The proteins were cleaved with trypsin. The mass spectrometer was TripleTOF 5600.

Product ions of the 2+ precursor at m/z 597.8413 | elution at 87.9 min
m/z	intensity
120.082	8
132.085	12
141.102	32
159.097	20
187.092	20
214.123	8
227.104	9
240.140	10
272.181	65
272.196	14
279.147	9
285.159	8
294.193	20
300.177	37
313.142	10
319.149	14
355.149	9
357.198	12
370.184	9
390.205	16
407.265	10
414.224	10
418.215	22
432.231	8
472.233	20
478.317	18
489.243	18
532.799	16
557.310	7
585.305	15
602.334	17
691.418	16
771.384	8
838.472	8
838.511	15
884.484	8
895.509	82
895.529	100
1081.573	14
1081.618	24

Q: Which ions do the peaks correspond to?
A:
y3	407.265
y6	691.418
y7	838.472
y8	895.509
y9	1081.573
b3	357.198
b7-NH3	771.384
a2	272.181
int. NVA	285.159
Imm-F	120.082

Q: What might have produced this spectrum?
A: LWGFNVAIFK, near certain, 98%

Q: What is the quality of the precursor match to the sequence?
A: The computed m/z is 597.8371; the error is therefore +7.0 ppm.

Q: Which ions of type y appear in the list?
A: y3, y6, y7, y8 and y9.

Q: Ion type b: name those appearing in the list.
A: b3.